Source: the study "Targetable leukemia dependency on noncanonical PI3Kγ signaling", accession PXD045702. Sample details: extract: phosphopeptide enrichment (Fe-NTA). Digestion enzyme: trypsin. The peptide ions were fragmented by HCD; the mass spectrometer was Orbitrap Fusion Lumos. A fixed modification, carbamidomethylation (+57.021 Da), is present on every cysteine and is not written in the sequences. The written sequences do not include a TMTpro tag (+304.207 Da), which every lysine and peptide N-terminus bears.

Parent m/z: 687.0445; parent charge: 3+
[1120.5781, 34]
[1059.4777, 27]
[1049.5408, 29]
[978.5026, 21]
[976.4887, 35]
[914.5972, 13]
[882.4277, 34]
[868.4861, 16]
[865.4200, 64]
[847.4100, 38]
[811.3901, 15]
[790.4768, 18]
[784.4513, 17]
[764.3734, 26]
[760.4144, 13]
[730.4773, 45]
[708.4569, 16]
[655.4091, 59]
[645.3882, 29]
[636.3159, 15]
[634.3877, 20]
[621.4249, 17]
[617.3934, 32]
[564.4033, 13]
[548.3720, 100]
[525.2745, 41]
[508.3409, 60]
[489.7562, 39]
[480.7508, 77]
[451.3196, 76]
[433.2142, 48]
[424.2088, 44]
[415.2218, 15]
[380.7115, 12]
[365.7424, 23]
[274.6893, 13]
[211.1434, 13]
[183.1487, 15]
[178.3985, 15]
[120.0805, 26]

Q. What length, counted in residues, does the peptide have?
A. 13 residues.

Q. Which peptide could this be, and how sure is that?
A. S[+79.9663]PLEAPLVCSGLK - secure

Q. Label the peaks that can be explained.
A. 451.3196 y1; 564.4033 y2; 621.4249 y3; 708.4569 y4; 784.4513 b5-H3PO4; 811.3901 b4; 868.4861 y5; 882.4277 b5

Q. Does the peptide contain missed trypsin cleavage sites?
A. No site was missed.